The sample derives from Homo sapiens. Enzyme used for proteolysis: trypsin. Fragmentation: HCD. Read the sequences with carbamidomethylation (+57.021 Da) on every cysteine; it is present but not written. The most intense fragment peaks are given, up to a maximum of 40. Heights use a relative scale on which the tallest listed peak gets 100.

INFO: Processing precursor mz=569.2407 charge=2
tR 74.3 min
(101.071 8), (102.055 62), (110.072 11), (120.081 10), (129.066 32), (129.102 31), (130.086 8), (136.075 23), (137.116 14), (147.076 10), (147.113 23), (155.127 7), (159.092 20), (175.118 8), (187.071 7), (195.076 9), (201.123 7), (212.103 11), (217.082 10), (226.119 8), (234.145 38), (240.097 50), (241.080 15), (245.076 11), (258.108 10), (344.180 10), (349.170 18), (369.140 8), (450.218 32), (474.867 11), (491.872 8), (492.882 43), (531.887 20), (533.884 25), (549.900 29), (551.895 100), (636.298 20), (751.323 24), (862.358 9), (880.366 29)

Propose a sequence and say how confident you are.
EQEDWTDSK
Match probability: 0.99

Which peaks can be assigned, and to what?
147.113 y1
234.145 y2
349.170 y3
450.218 y4
636.298 y5
751.323 y6
880.366 y7
258.108 b2
129.102 y1-H2O
130.086 y1-NH3
862.358 y7-H2O
240.097 b2-H2O
241.080 b2-NH3
369.140 b3-H2O
102.055 a1
217.082 internal TD
245.076 internal ED
101.071 imm(Q)
159.092 imm(W)